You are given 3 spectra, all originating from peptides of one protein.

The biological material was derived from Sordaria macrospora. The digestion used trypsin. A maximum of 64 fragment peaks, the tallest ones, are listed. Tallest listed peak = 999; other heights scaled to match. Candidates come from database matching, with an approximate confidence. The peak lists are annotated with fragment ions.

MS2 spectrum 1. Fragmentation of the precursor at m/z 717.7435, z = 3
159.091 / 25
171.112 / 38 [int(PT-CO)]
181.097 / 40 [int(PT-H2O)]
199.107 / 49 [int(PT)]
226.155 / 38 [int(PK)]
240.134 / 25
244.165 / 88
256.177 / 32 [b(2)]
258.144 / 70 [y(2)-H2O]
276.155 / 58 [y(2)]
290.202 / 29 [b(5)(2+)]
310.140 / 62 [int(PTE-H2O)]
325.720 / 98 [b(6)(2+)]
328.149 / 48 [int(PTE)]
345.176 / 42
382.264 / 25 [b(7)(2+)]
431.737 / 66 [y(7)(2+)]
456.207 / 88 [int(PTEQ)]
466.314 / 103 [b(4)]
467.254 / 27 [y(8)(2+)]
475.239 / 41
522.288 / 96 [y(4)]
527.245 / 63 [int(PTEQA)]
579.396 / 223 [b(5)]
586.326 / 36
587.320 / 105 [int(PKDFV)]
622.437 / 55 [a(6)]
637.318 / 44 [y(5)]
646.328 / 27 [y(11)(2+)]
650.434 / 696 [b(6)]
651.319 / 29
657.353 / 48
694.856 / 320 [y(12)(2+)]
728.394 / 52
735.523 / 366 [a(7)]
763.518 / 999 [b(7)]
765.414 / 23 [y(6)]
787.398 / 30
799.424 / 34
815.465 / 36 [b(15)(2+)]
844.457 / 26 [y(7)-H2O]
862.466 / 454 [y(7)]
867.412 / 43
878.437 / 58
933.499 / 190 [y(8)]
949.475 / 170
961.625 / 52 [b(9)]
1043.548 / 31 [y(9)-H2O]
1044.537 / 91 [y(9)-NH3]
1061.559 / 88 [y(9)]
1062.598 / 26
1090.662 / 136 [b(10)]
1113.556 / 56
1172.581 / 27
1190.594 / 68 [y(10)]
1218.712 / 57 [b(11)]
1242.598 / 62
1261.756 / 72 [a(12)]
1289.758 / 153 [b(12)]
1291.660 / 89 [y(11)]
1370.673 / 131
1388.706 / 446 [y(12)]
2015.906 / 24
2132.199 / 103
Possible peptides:
* RVPLIAIPTEQAPKDFVEK 99%

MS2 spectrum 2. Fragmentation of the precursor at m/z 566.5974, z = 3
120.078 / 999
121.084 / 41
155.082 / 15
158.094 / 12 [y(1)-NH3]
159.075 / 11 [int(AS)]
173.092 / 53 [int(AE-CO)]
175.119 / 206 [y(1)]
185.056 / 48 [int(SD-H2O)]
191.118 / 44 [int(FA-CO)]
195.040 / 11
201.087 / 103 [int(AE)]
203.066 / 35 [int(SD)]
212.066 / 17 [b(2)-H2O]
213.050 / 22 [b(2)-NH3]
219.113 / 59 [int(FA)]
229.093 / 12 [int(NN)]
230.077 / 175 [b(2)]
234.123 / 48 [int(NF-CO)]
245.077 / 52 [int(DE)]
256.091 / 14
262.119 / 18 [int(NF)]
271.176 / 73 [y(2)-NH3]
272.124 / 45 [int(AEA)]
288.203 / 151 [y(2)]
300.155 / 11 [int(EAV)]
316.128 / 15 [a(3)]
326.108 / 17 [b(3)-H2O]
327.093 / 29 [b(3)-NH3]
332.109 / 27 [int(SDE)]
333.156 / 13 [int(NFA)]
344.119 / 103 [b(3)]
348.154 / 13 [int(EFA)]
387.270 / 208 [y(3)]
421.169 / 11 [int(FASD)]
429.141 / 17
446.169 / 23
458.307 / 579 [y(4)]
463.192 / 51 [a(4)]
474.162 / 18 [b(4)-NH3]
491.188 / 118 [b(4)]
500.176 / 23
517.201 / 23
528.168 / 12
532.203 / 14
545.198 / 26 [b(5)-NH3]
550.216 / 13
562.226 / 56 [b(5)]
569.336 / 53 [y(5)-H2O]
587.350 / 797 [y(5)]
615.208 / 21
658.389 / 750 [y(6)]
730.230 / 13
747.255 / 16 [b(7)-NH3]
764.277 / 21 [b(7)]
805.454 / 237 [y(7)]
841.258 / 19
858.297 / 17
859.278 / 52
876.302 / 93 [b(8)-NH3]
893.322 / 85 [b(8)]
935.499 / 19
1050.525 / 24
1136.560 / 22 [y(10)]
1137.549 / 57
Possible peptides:
* DNNFASDEFAEAVLR 99%

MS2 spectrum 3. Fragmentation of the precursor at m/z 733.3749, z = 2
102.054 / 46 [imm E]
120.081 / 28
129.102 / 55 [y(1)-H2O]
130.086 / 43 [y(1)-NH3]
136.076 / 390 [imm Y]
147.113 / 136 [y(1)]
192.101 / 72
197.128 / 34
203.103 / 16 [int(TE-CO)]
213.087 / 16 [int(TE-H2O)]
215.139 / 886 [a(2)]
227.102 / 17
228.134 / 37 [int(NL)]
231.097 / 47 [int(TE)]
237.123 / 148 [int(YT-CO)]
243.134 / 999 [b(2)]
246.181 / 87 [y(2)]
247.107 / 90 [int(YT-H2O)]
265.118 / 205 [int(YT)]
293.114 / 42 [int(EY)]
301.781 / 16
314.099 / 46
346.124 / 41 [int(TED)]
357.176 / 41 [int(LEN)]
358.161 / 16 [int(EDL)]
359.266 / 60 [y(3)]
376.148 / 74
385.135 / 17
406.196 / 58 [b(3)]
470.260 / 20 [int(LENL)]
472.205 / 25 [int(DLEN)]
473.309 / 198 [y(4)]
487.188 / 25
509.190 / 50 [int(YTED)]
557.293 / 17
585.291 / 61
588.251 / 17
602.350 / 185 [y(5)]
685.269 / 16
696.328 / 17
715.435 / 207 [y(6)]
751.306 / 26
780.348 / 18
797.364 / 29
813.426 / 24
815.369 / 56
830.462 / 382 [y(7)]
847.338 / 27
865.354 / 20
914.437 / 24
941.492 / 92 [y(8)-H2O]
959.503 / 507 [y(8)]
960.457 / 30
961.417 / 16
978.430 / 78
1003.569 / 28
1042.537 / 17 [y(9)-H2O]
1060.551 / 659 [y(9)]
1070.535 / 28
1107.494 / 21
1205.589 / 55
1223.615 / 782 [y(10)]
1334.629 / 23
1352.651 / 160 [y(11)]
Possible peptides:
* IEYTEDLENLVK 99%

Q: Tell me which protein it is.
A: RNB domain-containing protein (SMACR_07544, A0A8S8ZWR5).

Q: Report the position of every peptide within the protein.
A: RVPLIAIPTEQAPKDFVEK (637-655), DNNFASDEFAEAVLR (702-716), IEYTEDLENLVK (1073-1084).

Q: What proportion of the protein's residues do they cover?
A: 46 of 1357 residues (3%).